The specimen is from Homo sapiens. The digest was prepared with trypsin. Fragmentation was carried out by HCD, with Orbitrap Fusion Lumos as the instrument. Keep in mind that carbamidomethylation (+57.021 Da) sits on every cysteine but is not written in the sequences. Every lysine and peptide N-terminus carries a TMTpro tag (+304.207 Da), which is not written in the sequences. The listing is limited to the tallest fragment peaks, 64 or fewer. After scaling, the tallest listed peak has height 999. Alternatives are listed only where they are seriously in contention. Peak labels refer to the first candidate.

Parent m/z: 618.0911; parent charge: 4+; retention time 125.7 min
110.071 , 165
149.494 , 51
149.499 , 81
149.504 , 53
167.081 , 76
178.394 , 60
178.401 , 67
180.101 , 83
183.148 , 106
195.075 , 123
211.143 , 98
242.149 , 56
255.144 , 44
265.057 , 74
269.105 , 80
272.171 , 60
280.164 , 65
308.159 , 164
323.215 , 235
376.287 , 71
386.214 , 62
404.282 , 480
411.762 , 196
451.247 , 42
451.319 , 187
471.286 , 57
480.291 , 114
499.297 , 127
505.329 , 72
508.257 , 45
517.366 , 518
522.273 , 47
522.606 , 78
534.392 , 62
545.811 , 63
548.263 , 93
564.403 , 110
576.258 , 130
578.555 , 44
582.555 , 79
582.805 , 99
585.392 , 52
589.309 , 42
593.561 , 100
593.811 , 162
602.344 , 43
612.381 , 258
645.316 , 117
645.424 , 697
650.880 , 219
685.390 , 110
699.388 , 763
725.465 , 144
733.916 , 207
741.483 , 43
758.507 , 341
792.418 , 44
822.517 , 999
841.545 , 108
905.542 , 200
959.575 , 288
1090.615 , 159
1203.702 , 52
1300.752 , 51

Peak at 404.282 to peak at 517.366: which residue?
Delta = 113.084; match: leucine or isoleucine (L/I) (residue mass 113.084).

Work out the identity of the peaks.
imm(H) = 110.071, PI-CO internal = 183.148, PI internal = 211.143, IQ internal = 242.149, y2-NH3 = 255.144, PS(+79.97) internal = 265.057, MH internal = 269.105, y2 = 272.171, a1 = 376.287, y3 = 386.214, b1 = 404.282, y7++ = 411.762, y8++ = 480.291, y4 = 499.297, b2 = 517.366, y13+++ = 522.273, y13+++ M+1 = 522.606, y9++ = 545.811, y5 = 612.381, b3 = 645.424, y11++ = 650.880, y12-H3PO4++ = 685.390, y6 = 725.465, y13-H3PO4++ = 733.916, b4-NH3 = 741.483, b4 = 758.507, y7 = 822.517, b5-CH4SO = 841.545, b5 = 905.542, y8 = 959.575, y9 = 1090.615, y10 = 1203.702, y11 = 1300.752

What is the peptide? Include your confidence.
VIQLM(+15.99)PS(+79.97)PIMHPLILNPR
ID confidence: very strong, 99%